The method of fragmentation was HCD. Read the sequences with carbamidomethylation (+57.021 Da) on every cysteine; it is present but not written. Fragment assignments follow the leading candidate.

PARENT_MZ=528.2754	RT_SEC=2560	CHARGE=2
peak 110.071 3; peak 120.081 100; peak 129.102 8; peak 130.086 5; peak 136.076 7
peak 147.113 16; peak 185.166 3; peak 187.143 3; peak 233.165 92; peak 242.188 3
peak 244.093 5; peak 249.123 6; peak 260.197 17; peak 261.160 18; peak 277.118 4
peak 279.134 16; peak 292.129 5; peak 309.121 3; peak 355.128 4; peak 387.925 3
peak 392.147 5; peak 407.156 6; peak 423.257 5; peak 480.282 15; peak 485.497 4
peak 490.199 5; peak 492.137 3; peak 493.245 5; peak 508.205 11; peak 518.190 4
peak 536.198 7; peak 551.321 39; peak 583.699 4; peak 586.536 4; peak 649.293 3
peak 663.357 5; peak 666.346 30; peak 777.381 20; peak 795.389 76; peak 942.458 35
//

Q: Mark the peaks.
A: y1 at 147.113, y2 at 260.197, y3 at 423.257, y4 at 480.282, y5 at 551.321, y6 at 666.346, y7 at 795.389, y8 at 942.458, b2 at 261.160, y1-18 at 129.102, y1-17 at 130.086, y2-18 at 242.188, y7-18 at 777.381, a2 at 233.165, int DAG at 244.093, int FE-28 at 249.123, int FE at 277.118, int AGY at 292.129, int FED at 392.147, int DAGY at 407.156, imm F at 120.081, imm Y at 136.076

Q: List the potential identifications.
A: LFEDAGYLK, probability 99%

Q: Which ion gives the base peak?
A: At m/z 120.081 the ion is imm F, which denotes the immonium ion of phenylalanine.

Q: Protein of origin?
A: N-acetylglucosamine-1-phosphotransferase subunit gamma (GNPTG, Q9UJJ9), residues 212 to 220.

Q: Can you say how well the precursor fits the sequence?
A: The mass error is +2.6 ppm, as the calculated m/z is 528.2740.

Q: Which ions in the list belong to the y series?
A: y1, y2, y3, y4, y5, y6, y7 and y8.